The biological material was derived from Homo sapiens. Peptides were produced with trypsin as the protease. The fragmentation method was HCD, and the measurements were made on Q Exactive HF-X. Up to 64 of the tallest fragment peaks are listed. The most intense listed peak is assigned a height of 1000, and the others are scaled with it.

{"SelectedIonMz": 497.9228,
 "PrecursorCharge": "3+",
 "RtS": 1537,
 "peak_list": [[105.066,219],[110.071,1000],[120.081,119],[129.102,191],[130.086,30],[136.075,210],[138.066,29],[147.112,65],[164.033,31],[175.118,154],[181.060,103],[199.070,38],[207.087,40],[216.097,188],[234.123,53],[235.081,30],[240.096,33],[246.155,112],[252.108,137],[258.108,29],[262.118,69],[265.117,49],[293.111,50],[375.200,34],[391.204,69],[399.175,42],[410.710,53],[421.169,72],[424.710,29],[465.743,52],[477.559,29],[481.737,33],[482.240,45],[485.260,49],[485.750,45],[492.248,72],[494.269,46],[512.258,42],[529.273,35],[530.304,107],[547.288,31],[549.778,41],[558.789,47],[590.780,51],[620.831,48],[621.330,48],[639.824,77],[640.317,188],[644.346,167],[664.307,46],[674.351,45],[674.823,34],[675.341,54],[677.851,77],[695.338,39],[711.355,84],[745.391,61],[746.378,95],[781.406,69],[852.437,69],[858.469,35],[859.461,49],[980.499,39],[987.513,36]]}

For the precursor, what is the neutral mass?
Subtract 1.00728 from the m/z and multiply the result by 3: 1490.747 Da.

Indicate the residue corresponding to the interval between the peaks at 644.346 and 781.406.
Gap of 137.060 observed, consistent with residue mass 137.059 for histidine (H).

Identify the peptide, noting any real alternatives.
HNFLQAHNGQGLR 0.99

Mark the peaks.
110.071 (H immonium), 120.081 (F immonium), 175.118 (y1+), 234.123 (internal NF-CO), 235.081 (b2-NH3+), 252.108 (b2+), 262.118 (internal NF), 375.200 (internal NFL), 391.204 (y7++), 399.175 (b3+), 424.710 (b7++), 481.737 (b8++), 482.240 (y9-NH3++), 492.248 (precursor-NH3+++), 512.258 (b4+), 530.304 (y5+), 547.288 (y10++), 620.831 (y11++), 621.330 (y11++ M+1), 640.317 (b5+), 644.346 (y6+), 677.851 (y12++), 711.355 (b6+), 746.378 (precursor++), 781.406 (y7+), 852.437 (y8+), 980.499 (y9+)

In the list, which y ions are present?
y1, y5, y6, y7, y8, y9, y10, y11 and y12.

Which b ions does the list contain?
b2, b3, b4, b5, b6, b7 and b8.